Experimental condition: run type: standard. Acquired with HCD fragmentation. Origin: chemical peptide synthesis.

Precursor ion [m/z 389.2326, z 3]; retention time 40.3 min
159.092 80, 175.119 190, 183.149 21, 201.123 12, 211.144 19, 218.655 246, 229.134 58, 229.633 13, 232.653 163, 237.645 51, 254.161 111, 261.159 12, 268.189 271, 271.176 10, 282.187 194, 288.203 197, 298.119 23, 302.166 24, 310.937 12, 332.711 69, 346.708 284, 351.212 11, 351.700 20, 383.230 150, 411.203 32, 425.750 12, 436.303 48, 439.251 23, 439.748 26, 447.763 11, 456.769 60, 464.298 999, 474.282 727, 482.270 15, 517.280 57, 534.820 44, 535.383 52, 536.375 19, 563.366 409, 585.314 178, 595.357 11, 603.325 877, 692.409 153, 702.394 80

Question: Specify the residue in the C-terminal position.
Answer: R (arginine).

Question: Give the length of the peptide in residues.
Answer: The peptide has 9 residues.

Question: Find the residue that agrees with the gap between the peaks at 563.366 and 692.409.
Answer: It works out to 129.043, which fits glutamate (E) (residue mass 129.043).

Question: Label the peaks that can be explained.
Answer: 175.119 (y1), 288.203 (y2), 474.282 (y3), 237.645 (y3²⁺), 603.325 (y4), 302.166 (y4²⁺), 702.394 (y5), 351.700 (y5²⁺), 456.769 (y7²⁺), 534.820 (y8²⁺), 254.161 (b2), 351.212 (b3), 464.298 (b4), 232.653 (b4²⁺), 563.366 (b5), 282.187 (b5²⁺), 692.409 (b6), 346.708 (b6²⁺), 439.748 (b7²⁺), 271.176 (y2-NH3), 229.134 (y3-NH3²⁺), 585.314 (y4-H2O), 447.763 (y7-H2O²⁺), 436.303 (a4), 383.230 (precursor-H2O³⁺), 183.149 (int PL-CO), 211.144 (int PL), 159.092 (imm(W))

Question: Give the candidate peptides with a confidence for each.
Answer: PRPLVEWLR 99%

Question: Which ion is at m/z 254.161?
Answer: The signal at m/z 254.161 is annotated b2: the first 2 residues (PR), charge 1+.

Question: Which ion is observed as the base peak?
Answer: The ion b4 accounts for m/z 464.298: the first 4 residues (PRPL), charge 1+.

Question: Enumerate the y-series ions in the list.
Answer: y1, y2, y3, y4, y5, y7 and y8.